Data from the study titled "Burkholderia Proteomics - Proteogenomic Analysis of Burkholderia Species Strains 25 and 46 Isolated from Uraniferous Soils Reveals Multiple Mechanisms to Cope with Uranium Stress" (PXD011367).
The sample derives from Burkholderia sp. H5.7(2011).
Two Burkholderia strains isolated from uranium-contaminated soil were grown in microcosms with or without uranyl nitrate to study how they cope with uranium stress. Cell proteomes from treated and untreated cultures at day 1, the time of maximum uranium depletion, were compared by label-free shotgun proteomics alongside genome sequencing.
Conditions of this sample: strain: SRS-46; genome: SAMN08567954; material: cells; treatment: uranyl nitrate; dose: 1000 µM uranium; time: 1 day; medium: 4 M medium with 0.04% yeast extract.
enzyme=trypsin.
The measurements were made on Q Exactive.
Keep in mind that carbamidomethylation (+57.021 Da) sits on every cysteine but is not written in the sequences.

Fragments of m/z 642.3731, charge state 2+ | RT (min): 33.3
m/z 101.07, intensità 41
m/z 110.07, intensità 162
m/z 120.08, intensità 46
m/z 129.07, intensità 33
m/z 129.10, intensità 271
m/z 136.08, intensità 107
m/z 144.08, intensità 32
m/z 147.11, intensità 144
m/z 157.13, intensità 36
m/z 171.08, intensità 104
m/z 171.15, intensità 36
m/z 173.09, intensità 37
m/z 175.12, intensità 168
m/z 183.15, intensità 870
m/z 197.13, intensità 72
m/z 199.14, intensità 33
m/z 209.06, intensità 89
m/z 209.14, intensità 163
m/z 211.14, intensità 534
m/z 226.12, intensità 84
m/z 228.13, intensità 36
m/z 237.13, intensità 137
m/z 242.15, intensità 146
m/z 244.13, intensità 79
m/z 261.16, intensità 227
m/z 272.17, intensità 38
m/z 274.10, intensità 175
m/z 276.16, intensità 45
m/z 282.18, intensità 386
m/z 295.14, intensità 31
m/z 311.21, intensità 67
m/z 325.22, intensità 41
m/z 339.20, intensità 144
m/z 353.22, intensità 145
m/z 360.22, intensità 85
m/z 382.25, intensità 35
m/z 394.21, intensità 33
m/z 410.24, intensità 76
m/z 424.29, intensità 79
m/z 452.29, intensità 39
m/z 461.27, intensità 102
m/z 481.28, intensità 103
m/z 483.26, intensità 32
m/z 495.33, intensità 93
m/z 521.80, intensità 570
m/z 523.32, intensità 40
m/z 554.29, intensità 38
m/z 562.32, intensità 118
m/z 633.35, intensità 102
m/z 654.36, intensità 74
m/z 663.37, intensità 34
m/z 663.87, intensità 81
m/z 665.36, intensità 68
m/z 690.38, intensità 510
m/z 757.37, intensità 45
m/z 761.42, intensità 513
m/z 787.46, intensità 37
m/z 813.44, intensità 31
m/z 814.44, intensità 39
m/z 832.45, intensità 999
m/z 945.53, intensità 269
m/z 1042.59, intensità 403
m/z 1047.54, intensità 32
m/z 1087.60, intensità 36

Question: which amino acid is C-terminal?
K, lysine.

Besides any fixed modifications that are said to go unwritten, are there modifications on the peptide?
Negative.

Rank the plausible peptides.
AGLPLAAGATTVNK
Certainty: almost certain

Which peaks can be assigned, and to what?
a2 = 101.07, b2 = 129.07, y1-H2O = 129.10, y1 = 147.11, internal-AT = 173.09, internal-LP-CO = 183.15, internal-LP = 211.14, b3 = 242.15, y2-NH3 = 244.13, y2 = 261.16, internal-PLA = 282.18, a4 = 311.21, b4 = 339.20, internal-PLAA = 353.22, y3 = 360.22, internal-PLAAG = 410.24, a5 = 424.29, b5 = 452.29, y4 = 461.27, internal-PLAAGA = 481.28, a6 = 495.33, y11++ = 521.80, b6 = 523.32, y5 = 562.32, y7 = 690.38, y8 = 761.42, y9-H2O = 814.44, y9 = 832.45, y10 = 945.53, y11 = 1042.59